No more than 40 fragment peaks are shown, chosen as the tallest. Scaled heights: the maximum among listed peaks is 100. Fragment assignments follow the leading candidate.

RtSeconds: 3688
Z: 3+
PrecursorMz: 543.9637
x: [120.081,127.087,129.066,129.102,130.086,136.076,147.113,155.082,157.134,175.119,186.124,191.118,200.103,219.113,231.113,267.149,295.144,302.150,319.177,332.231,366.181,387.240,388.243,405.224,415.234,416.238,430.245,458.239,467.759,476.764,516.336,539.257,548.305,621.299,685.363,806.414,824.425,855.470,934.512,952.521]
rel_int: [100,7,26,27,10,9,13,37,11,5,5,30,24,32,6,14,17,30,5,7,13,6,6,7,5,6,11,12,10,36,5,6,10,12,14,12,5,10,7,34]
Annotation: 147.11: y(1) +K, 332.23: y(3) +GK, 548.31: y(5) +TD, 685.36: y(6) +H, 855.47: y(8) +GI, 952.52: y(9) +P, 476.76: y(9)++, 129.07: b(2) +GA, 200.10: b(3) +A, 129.10: y(1)-H2O, 130.09: y(1)-NH3, 934.51: y(9)-H2O, 467.76: y(9)-H2O++, 127.09: internal-PG-CO, 155.08: internal-PG, 186.12: internal-GK, 191.12: internal-AF-CO, 219.11: internal-AF, 267.15: internal-FF-CO, 295.14: internal-FF, 366.18: internal-AFF, 405.22: internal-PGIH, 621.30: internal-PGIHTD, 120.08: immonium F
Call: GAAFFALPGIHTDGKK
Confidence: confident, 99%
Mods: none
Chemical formula: C76H116N20O20
Monoisotopic mass: 1628.8675 Da
Matched intensity: 78%
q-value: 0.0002
Source protein: UDP-N-acetylmuramyl-tripeptide synthetase (murE, Q73PH4)
Protein positions: 51-66
Neutral mass: 1628.869 Da

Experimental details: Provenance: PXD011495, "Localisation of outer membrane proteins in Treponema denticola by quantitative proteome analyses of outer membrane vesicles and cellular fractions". Species: Treponema denticola ATCC 35405. Conditions of this sample: strain: ATCC 35405. Digestion protease: trypsin. Instrument | Q Exactive.